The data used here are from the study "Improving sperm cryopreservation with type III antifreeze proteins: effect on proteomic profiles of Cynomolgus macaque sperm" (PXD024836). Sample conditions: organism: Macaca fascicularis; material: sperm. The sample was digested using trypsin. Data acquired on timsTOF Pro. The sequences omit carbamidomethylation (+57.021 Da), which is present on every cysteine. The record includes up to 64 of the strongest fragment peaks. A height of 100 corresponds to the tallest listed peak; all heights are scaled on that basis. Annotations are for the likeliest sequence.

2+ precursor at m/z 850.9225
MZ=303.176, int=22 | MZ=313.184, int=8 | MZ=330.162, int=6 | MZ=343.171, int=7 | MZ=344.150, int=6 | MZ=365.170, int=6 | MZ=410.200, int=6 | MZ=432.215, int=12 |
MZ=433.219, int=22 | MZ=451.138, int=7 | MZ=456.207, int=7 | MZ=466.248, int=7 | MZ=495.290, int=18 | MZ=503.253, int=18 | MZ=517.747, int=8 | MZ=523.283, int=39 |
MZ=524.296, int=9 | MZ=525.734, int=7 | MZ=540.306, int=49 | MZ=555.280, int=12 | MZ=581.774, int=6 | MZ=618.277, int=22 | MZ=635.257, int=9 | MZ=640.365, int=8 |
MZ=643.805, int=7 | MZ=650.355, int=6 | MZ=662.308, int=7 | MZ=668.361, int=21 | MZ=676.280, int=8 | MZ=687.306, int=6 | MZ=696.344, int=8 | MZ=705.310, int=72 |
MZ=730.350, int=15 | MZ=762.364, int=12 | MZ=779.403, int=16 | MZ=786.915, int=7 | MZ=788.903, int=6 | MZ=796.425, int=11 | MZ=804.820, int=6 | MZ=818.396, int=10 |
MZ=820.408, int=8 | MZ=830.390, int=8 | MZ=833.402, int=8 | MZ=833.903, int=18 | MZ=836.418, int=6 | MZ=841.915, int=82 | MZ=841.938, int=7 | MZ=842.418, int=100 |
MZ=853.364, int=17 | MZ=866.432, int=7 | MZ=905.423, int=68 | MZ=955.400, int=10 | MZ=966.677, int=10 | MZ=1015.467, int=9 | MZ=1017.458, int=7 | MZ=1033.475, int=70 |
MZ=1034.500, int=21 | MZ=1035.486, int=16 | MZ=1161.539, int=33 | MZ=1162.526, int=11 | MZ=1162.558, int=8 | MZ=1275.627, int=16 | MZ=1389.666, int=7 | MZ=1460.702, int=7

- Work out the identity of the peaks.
  y2 303.176
y3 432.215
y4 503.253
y5 618.277
y6 705.310
y7 818.396
y8 905.423
y9 1033.475
y10 1161.539
y13^2 730.350
b3 313.184
b5 540.306
b6 668.361
b7 796.425
y6-H2O 687.306
y9-H2O 1015.467
b4-NH3 410.200
b5-NH3 523.283
b6-H2O 650.355
b7-NH3 779.403
b8-NH3 866.432
p-H2O^2 841.915
p-NH3^2 842.418
int. QQS 344.150

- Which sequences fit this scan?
  QIANLQQSISDAEQR
Probability correct: 0.99

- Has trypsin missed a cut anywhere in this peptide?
  It has none.

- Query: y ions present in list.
  y2, y3, y4, y5, y6, y7, y8, y9, y10 and y13.

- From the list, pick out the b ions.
  b3, b5, b6 and b7.